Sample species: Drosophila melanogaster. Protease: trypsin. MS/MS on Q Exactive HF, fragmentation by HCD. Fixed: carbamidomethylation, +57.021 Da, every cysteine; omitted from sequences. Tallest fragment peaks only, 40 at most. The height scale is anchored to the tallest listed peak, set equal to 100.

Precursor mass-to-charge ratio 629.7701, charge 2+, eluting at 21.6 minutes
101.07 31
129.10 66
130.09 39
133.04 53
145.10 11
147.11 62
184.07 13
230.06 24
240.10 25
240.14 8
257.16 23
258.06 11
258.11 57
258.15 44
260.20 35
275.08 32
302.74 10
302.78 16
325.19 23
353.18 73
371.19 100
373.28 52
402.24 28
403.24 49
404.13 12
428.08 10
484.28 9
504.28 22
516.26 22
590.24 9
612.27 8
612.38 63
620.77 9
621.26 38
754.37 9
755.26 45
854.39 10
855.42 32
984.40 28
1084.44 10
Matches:
#1 CNETLDTQQK and a sodium ion in place of a proton (+21.982 Da), position not fixed by the fragments | very likely, 90%
Precursor neutral mass: 1257.526 Da
Assignments:
ion	m/z
imm(Q)	101.07
y_1-H2O	129.10
y_1-NH3	130.09
a_1	133.04
y_1	147.11
y_2-H2O	257.16
b_2-NH3	258.06
y_2-NH3	258.15
b_2	275.08
b_3	404.13
y_4	504.28
parent-H2O 2+	620.77
parent-NH3 2+	621.26
y_6	754.37
b_6	755.26
y_7	855.42